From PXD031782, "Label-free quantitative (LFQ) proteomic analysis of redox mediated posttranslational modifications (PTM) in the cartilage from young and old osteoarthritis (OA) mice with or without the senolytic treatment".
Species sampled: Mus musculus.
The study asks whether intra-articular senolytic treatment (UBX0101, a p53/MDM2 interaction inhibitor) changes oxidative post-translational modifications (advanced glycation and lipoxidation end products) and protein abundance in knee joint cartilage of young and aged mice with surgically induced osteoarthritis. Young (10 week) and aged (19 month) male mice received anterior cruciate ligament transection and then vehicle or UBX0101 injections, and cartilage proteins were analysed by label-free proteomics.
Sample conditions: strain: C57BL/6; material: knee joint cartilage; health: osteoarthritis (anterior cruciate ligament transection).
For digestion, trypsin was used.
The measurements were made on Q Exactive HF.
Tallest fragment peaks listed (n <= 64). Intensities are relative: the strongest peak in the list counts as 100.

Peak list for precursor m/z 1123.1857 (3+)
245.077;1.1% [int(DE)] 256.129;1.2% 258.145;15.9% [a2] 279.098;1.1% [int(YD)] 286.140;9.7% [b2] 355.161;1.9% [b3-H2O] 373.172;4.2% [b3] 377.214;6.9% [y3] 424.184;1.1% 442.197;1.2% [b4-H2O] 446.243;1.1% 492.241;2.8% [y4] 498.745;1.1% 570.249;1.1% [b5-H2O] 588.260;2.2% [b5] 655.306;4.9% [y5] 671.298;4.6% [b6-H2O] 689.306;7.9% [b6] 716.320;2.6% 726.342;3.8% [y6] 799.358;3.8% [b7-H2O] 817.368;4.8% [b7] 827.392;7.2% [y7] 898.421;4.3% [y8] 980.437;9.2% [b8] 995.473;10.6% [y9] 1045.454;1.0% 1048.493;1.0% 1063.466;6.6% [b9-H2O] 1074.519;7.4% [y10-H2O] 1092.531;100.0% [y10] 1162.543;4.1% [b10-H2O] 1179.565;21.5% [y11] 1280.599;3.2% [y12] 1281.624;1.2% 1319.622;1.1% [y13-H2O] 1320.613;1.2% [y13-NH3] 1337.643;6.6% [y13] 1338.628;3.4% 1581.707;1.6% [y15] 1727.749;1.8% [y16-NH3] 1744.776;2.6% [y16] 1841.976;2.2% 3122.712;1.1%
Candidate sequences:
  (+57.02)-DLSSQTQYTVSVSAVYDEGTSPPATAYDTTR | 0.75
  anything else | 0.25
Precursor neutral mass: 3366.535 Da